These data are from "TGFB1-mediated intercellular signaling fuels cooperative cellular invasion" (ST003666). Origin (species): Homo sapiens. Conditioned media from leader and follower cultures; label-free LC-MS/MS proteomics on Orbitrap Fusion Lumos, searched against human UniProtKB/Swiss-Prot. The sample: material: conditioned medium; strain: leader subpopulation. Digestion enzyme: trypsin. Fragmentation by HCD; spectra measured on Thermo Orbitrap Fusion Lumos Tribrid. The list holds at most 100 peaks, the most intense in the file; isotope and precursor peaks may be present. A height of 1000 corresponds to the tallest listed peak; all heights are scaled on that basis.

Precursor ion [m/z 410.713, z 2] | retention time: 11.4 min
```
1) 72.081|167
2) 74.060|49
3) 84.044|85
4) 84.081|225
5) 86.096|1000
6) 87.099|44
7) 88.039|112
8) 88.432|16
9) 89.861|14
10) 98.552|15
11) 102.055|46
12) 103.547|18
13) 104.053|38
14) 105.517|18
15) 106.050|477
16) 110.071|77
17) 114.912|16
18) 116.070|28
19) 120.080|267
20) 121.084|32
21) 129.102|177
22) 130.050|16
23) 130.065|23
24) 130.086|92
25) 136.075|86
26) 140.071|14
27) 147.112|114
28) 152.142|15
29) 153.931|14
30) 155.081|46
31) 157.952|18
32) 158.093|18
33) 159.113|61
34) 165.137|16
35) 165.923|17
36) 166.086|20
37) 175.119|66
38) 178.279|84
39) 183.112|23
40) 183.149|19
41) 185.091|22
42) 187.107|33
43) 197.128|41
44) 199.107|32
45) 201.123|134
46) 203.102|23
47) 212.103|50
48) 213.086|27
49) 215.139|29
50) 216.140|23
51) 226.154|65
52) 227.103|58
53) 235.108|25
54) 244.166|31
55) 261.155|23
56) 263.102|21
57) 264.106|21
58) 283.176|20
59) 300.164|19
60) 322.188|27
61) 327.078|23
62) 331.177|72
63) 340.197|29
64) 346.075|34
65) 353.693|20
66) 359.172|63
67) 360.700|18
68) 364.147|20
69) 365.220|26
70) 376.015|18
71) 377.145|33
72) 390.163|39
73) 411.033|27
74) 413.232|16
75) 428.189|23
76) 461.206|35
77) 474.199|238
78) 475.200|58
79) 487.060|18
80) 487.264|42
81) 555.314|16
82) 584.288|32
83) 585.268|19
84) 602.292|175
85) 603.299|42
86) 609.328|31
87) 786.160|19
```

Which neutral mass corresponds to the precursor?
819.411 Da; that is (m/z − 1.00728) times 2.

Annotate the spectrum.
86.096 (imm L/I), 106.050 (y1), 120.080 (imm F), 474.199 (internal-PGGFD), 84.081 (imm K-NH3), 602.292 (b6), 201.123 (y2-H2O), 88.039 (y1-H2O), 226.154 (b2), 359.172 (internal-PGGF), 475.200 (internal-PGGFD 13C), 212.103 (internal-PGG), 155.081 (internal-PG), 87.099 (imm L/I 13C), 603.299 (b6 13C), 487.264 (b5), 377.145 (internal-GGFD), 121.084 (imm F 13C), 340.197 (b4), 322.188 (b4-H2O), 235.108 (internal-FD-CO), 263.102 (internal-FD), 283.176 (b3), 585.268 (b6-NH3)

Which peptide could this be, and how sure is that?
KPGGFDIS (0.98)

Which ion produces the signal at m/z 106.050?
mz=106.050; ion=y1; description=the last residue (S), charge 1+

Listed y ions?
y1.

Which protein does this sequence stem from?
X-ray repair cross-complementing protein 6 (XRCC6, P12956), residues 207 to 214.

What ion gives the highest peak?
It is imm L/I at m/z 86.096: the immonium ion of leucine or isoleucine.